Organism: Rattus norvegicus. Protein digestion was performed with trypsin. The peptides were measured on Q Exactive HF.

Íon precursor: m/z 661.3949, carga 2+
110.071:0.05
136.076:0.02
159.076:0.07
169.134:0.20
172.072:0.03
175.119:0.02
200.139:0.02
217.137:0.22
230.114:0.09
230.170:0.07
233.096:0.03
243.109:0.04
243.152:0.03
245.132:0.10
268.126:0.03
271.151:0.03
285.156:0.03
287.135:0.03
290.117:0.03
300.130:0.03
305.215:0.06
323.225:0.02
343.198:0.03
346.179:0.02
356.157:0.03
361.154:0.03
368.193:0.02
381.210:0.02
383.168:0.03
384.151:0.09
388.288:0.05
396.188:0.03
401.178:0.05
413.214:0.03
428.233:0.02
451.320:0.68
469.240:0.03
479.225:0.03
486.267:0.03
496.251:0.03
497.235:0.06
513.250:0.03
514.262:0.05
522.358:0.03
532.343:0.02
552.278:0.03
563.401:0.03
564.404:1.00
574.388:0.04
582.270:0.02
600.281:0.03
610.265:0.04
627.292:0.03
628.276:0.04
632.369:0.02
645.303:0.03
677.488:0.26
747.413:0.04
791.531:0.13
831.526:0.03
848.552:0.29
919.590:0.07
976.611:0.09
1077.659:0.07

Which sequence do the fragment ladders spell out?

A neutral mass of 1320.775 Da follows from the precursor at m/z 661.3949 with charge 2+.

y series (read from the C-terminus; start 19.018, water plus a proton):
y1 451.320: +432.302 = K(+304.21)
y2 564.404: +113.084 = L/I
y3 677.488: +113.084 = L/I
y4 791.531: +114.043 = N
y5 848.552: +57.021 = G
y6 919.590: +71.038 = A
y7 976.611: +57.021 = G
y8 1077.659: +101.048 = T
Step from the last y ion to MH+: 244.12 = a gap, perhaps F + P, or L/I + M

b series, reading in from the N-terminus, initial value a proton (1.007):
b2 245.132: +244.125 = a gap, perhaps F + P, or L/I + M
b3 346.179: +101.047 = T
b(n) 645.303: +299.124 = an unread stretch
Mass difference, last b ion to MH+ minus H2O: 658.47 = an unread stretch

Reading, N- to C-terminus: <244.125>TGAGNLLK[TMTpro] (unresolved stretches are given as masses). L stands for leucine or isoleucine, which have the same mass.

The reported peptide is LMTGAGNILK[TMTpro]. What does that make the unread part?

LM accounts for the 244.125 gap (calc. 244.125).
The peptide's calculated mass is 1320.776 Da.

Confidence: 99%
Assignments: [(451.320, "y(1)"), (564.404, "y(2)"), (677.488, "y(3)"), (791.531, "y(4)"), (848.552, "y(5)"), (919.590, "y(6)"), (976.611, "y(7)"), (1077.659, "y(8)"), (245.132, "b(2)"), (346.179, "b(3)"), (645.303, "b(7)"), (831.526, "y(5)-17"), (513.250, "b(6)-18"), (627.292, "b(7)-18"), (628.276, "b(7)-17"), (217.137, "a(2)"), (159.076, "internal TG"), (172.072, "internal GN"), (230.114, "internal TGA"), (233.096, "internal MT"), (243.109, "internal AGN"), (285.156, "internal GNI"), (287.135, "internal TGAG"), (290.117, "internal MTG"), (300.130, "internal GAGN"), (361.154, "internal MTGA"), (305.215, "cleaved tag")]